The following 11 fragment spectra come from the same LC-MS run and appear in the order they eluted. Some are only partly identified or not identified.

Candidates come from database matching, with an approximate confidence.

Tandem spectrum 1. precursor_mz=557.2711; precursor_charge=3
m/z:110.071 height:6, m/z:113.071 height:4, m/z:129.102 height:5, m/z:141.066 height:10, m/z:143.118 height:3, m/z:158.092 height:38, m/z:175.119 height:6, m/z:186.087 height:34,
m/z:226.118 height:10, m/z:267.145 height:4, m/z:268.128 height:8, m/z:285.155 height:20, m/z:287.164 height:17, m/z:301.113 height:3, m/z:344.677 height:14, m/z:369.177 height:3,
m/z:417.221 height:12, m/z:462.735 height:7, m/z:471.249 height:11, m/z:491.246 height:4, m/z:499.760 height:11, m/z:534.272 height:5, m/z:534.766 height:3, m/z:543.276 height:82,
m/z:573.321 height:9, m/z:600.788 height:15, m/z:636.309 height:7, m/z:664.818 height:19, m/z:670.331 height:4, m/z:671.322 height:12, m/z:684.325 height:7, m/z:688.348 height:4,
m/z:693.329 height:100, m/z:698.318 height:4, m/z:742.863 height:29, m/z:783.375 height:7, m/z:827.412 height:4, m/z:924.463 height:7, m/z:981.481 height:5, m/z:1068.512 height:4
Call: NAVGGADSGPGVDRGGAGR
Certainty: 99%
Elemental formula: C65H108N26O26
Error: -0.8 ppm
Peak labels: {"158.092": "a2", "175.119": "y1", "186.087": "b2", "267.145": "b3-H2O", "268.128": "b3-NH3", "285.155": "b3", "287.164": "y6++", "301.113": "int GGAD", "344.677": "y7++", "369.177": "int PGVD", "417.221": "y5", "462.735": "y10-NH3++", "471.249": "y10++", "491.246": "y11-NH3++", "499.760": "y11++", "534.272": "y12-H2O++", "534.766": "y12-NH3++", "543.276": "y12++", "573.321": "y6", "600.788": "y13++", "636.309": "y14++", "664.818": "y15++", "670.331": "y7-H2O", "671.322": "y7-NH3", "684.325": "b16++", "688.348": "y7", "693.329": "y16++", "742.863": "y17++", "827.412": "y9-NH3", "924.463": "y10-NH3", "981.481": "y11-NH3", "1068.512": "y12-NH3"}

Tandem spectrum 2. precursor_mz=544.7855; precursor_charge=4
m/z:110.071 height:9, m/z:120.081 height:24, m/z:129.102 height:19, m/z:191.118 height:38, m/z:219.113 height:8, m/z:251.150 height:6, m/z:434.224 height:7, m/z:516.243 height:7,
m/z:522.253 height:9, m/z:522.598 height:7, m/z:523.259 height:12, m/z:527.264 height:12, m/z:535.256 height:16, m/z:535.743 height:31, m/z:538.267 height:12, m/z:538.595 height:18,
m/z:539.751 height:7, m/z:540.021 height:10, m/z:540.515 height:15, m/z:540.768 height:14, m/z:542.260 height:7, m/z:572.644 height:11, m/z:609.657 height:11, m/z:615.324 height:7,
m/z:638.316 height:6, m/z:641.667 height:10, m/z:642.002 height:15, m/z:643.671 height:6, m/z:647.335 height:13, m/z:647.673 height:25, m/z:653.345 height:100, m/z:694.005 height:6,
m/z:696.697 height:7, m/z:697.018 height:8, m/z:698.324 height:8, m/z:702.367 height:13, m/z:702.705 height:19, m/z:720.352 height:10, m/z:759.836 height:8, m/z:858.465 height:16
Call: AFNQSSHLTQHKIIHTGEK
Certainty: 90%
Elemental formula: C95H150N30O29
Error: -2.6 ppm
Peak labels: {"110.071": "immonium H", "120.081": "immonium F", "129.102": "y1-H2O", "191.118": "a2", "219.113": "b2", "434.224": "y4", "572.644": "y15+++", "615.324": "b16+++", "653.345": "y17+++", "702.367": "y18+++", "702.705": "y18+++ M+1", "858.465": "y15++"}

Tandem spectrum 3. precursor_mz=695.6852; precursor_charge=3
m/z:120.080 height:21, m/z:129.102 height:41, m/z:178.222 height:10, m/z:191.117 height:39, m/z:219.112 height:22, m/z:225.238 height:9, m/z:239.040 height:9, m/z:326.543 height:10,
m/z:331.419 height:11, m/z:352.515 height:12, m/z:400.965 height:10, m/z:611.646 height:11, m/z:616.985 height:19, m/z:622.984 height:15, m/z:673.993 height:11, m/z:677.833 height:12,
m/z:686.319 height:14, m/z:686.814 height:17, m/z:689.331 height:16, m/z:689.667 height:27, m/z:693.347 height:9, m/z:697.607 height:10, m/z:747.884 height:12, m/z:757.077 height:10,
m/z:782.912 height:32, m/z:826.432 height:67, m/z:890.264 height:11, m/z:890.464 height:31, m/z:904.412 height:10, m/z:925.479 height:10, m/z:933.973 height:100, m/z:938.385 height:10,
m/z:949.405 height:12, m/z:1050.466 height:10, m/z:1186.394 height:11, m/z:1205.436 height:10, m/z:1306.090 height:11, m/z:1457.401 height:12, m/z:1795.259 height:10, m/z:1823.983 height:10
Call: AFSQSASLSTHQRIHTGEK
Certainty: 60%
Peak labels: {"120.080": "immonium F", "129.102": "y1-H2O", "191.117": "a2", "219.112": "b2", "622.984": "y17+++", "782.912": "y14++", "890.464": "y16++", "933.973": "y17++"}

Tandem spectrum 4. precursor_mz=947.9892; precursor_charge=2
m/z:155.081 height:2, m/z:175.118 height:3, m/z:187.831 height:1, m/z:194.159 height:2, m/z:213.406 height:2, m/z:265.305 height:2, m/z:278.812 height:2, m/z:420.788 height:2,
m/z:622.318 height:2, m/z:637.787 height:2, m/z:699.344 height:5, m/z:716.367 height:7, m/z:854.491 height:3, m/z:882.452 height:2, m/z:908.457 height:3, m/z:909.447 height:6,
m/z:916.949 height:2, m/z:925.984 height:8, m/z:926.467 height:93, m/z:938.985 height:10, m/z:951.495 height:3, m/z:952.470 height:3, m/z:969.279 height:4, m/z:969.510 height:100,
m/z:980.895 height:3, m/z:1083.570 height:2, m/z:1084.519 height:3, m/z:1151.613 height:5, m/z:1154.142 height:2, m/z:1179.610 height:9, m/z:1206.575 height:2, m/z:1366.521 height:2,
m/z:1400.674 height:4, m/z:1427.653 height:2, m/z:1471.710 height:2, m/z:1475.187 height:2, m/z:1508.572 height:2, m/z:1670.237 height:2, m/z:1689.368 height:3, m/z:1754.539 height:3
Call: GPLRATSQDPGVPNATTGR
Certainty: 90%
Elemental formula: C78H131N27O28
Error: -1.0 ppm
Peak labels: {"155.081": "b2", "175.118": "y1", "699.344": "y7-NH3", "716.367": "y7", "908.457": "b9-H2O", "909.447": "b9-NH3", "926.467": "b9", "938.985": "precursor-H2O++", "951.495": "y10-H2O", "969.510": "y10", "1151.613": "a12", "1179.610": "b12", "1400.674": "y14", "1471.710": "y15"}

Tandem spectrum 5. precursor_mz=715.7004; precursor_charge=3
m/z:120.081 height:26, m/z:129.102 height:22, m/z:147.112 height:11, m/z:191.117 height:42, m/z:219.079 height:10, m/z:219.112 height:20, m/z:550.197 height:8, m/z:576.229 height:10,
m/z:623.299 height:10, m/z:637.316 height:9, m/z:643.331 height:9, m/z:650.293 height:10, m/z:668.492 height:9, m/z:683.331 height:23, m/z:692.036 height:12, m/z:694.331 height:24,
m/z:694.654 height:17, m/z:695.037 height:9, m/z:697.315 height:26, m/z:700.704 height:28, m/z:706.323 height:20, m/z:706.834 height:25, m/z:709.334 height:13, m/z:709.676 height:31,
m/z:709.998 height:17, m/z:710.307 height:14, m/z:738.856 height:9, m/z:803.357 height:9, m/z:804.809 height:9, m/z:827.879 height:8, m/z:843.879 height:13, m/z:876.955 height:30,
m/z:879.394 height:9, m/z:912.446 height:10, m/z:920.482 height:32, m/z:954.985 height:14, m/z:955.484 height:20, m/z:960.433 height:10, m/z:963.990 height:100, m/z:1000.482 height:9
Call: AFSSGSYLVQHQRIHTGEK
Certainty: 90%
Elemental formula: C94H145N29O29
Error: +1.4 ppm
Peak labels: {"120.081": "immonium F", "129.102": "y1-H2O", "147.112": "y1", "191.117": "a2", "219.112": "b2", "876.955": "y15++", "912.446": "b9", "920.482": "y16++", "954.985": "y17-H2O++", "955.484": "y17-NH3++", "963.990": "y17++"}

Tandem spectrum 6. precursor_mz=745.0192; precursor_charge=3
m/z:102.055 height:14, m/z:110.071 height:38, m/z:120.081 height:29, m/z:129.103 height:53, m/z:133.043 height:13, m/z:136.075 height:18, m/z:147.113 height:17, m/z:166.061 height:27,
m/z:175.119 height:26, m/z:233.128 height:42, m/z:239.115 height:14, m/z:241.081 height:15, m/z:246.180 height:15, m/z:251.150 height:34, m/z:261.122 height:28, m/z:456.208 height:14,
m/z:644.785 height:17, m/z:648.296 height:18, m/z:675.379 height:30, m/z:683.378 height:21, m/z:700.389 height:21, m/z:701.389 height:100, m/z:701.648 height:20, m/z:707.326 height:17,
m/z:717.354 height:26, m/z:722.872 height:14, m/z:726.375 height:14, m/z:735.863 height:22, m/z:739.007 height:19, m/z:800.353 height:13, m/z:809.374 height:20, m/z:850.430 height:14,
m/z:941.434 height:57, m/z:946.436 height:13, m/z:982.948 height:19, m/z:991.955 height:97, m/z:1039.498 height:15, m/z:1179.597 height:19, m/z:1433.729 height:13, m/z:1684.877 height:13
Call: IHTGERPFPC[Carbamidomethyl]TQC[Carbamidomethyl]GQAFAR
Certainty: 90%
Elemental formula: C95H145N31O28S2
Error: +1.8 ppm
Peak labels: {"102.055": "immonium E", "110.071": "immonium H", "120.081": "immonium F", "133.043": "immonium C(cam)", "175.119": "y1", "251.150": "b2", "648.296": "y11++", "707.326": "y18+++", "739.007": "precursor-H2O+++", "809.374": "y7", "941.434": "y16++", "982.948": "y17-H2O++", "991.955": "y17++"}

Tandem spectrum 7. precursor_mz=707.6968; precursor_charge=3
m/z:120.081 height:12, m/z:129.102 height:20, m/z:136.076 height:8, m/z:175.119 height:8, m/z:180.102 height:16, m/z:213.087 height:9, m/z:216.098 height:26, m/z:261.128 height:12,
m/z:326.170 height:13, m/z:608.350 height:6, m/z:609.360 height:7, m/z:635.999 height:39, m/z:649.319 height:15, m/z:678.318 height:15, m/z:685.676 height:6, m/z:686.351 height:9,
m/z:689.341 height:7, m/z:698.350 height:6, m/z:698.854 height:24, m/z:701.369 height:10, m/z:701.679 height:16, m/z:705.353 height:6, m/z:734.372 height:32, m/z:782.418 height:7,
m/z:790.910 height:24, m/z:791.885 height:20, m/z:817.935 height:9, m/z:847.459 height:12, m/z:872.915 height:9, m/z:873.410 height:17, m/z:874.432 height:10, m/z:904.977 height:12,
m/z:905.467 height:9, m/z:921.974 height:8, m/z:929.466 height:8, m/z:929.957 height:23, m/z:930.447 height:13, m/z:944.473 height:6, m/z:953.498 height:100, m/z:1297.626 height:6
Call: TNPDLLAVGYGHFGFKEQK
Certainty: 90%
Elemental formula: C98H145N25O28
Error: -0.2 ppm
Peak labels: {"120.081": "immonium F", "129.102": "y1-H2O", "136.076": "immonium Y", "213.087": "int PD", "216.098": "b2", "326.170": "int PDL", "609.360": "int PDLLAV", "635.999": "y17+++", "649.319": "y11++", "698.854": "y12++", "734.372": "y13++", "790.910": "y14++", "847.459": "y15++", "904.977": "y16++", "953.498": "y17++", "1297.626": "y11"}

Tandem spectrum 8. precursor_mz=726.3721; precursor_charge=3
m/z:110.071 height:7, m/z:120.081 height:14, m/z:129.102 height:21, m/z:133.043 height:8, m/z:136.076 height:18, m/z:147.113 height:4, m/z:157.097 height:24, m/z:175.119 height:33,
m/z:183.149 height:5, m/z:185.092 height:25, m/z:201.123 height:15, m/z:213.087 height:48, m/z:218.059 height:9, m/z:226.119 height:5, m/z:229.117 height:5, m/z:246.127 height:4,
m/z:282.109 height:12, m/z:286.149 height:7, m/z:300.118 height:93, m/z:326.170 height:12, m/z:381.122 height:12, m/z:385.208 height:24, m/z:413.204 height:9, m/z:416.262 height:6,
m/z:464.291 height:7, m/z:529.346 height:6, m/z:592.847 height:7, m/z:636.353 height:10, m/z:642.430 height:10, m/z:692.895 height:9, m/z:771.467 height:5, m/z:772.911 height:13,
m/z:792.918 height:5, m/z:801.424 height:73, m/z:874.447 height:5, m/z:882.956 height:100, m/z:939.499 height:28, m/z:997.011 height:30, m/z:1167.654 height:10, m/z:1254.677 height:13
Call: SPDIYGC[Carbamidomethyl]LSGAERELILQR
Certainty: 99%
Elemental formula: C93H153N27O31S
Error: -0.1 ppm
Peak labels: {"133.043": "immonium C(cam)", "136.076": "immonium Y", "157.097": "a2", "175.119": "y1", "185.092": "b2", "201.123": "int LS", "213.087": "int PD", "218.059": "int GC[Carbamidomethyl]", "229.117": "int DI", "282.109": "b3-H2O", "286.149": "y2-NH3", "300.118": "b3", "326.170": "int PDI", "381.122": "int YGC[Carbamidomethyl]", "385.208": "a4", "413.204": "b4", "416.262": "y3", "464.291": "y7++", "529.346": "y4", "592.847": "y10++", "636.353": "y11++", "642.430": "y5", "692.895": "y12++", "771.467": "y6", "772.911": "y13++", "792.918": "y14-NH3++", "801.424": "y14++", "874.447": "y15-NH3++", "882.956": "y15++", "939.499": "y16++", "997.011": "y17++", "1167.654": "y10-NH3", "1254.677": "y11-NH3"}

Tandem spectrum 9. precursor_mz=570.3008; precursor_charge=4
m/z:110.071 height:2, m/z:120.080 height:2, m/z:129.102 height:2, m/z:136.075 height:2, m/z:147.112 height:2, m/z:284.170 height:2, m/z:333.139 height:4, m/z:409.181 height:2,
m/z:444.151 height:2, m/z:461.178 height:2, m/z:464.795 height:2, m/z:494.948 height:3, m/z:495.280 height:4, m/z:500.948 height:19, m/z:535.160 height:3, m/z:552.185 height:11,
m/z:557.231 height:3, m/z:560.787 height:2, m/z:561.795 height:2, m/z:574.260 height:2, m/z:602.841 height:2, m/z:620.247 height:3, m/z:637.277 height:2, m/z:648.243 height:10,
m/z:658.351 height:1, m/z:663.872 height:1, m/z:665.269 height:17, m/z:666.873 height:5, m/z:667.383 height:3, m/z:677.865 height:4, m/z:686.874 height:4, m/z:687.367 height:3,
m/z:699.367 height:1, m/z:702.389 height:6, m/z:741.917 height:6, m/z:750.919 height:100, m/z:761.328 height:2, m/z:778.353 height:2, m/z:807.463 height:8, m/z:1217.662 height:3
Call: YGGNC[Carbamidomethyl]LLPAQLVLREYFHK
Certainty: 90%
Elemental formula: C105H160N28O27S
Error: +0.5 ppm
Peak labels: {"110.071": "immonium H", "120.080": "immonium F", "129.102": "y1-H2O", "136.075": "immonium Y", "147.112": "y1", "284.170": "y2", "500.948": "y12+++", "535.160": "b5-NH3", "552.185": "b5", "602.841": "y9++", "637.277": "a6", "648.243": "b6-NH3", "665.269": "b6", "666.873": "y10++", "702.389": "y11++", "741.917": "y12-H2O++", "750.919": "y12++", "761.328": "b7-NH3", "778.353": "b7", "807.463": "y13++"}

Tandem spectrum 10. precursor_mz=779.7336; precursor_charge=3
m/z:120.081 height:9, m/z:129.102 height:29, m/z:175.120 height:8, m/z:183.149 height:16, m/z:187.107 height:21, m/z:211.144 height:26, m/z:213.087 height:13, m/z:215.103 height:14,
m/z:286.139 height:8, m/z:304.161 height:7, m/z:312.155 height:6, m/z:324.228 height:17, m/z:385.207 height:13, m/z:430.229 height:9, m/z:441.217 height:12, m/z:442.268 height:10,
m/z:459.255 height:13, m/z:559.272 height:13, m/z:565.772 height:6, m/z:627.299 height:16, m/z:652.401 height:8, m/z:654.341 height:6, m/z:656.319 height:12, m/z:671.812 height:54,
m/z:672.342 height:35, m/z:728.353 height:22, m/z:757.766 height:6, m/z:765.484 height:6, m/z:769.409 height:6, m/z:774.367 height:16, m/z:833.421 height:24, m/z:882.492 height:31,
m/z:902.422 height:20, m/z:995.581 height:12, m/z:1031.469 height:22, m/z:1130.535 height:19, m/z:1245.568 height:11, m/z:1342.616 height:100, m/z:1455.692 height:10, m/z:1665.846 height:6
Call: TEKAEIPILPDVEQFWHER
Certainty: 99%
Elemental formula: C107H161N27O32
Error: -0.5 ppm
Peak labels: {"120.081": "immonium F", "175.120": "y1", "183.149": "int IP-CO", "187.107": "int DV-CO", "211.144": "int IP", "213.087": "b2-H2O", "215.103": "int DV", "304.161": "y2", "312.155": "int PDV", "324.228": "int IPI", "385.207": "b7++", "430.229": "b4", "441.217": "y3", "442.268": "int KAEI", "559.272": "b5", "565.772": "y8++", "627.299": "y4", "654.341": "b6-H2O", "671.812": "y10++", "728.353": "y11++", "769.409": "b7", "774.367": "y5", "833.421": "y13++", "882.492": "b8", "902.422": "y6", "995.581": "b9", "1031.469": "y7", "1130.535": "y8", "1245.568": "y9", "1342.616": "y10", "1455.692": "y11", "1665.846": "y13"}

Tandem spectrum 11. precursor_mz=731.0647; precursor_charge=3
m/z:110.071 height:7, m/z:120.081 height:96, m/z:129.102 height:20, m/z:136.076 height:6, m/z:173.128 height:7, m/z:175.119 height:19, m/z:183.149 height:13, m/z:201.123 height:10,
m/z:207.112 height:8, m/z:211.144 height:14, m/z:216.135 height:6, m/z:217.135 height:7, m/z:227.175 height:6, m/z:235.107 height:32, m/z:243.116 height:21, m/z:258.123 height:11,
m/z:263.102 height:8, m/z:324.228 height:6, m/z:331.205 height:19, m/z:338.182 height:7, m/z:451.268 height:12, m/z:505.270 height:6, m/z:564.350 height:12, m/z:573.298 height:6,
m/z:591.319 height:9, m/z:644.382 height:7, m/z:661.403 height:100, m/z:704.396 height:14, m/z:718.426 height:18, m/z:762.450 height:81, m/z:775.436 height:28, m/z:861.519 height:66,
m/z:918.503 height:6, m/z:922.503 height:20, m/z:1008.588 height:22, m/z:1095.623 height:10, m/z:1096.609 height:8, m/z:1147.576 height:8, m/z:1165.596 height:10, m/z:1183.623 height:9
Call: DFSKLLAFSSSFVTPLLYR
Certainty: 99%
Elemental formula: C105H159N23O28
Error: -0.1 ppm
Peak labels: {"120.081": "immonium F", "136.076": "immonium Y", "173.128": "int VT-CO", "175.119": "y1", "183.149": "int PL-CO", "201.123": "int VT", "211.144": "int PL", "216.135": "int SK", "227.175": "int LL", "235.107": "a2", "263.102": "b2", "324.228": "int PLL", "331.205": "y5++", "338.182": "y2", "451.268": "y3", "505.270": "b9++", "564.350": "y4", "573.298": "b5-H2O", "591.319": "b5", "644.382": "y5-NH3", "661.403": "y5", "704.396": "b6", "762.450": "y6", "775.436": "b7", "861.519": "y7", "918.503": "b17-H2O++", "922.503": "b8", "1008.588": "y8", "1095.623": "y9", "1165.596": "b11-H2O"}

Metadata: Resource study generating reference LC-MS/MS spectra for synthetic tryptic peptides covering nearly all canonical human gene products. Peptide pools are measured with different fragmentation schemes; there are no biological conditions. Recorded for this sample: run type: standard. Dissociation method: HCD. Sample: chemically synthesised peptides.